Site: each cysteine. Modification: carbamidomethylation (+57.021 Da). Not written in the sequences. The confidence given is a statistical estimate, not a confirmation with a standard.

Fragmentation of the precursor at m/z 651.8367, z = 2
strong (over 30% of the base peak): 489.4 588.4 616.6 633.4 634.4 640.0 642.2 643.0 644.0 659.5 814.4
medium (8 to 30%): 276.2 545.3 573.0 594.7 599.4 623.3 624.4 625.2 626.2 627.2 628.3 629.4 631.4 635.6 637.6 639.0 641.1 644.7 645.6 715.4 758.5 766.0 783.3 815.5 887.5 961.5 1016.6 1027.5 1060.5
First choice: ASQEEVAVNVTR (prob. 99%)
Chemical formula: C53H91N17O21
Calculated mass: 1301.6575 Da
Precursor error: +1.0 ppm
Explained intensity: 48%
Bond coverage: 9 of 11
Organism: Equus caballus
Residues whose order the peaks leave open: N9-V10, T11-R12
What each peak is:
precursor-H2O^2	643.0
y11^2	616.6
y4	489.4
b8	814.4
y6	659.5
y5	588.4
y7	758.5
b7	715.4
b5	545.3
y10^2	573.0
b10	1027.5
y8	887.5
b8+i	815.5
y2	276.2
y9	1016.6

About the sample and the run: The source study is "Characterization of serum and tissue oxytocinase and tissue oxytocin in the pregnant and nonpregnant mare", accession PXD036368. Sample species: Equus caballus. The protease used was trypsin. Measured on Orbitrap Fusion. The fragment scans are low resolution (about ±0.5 m/z).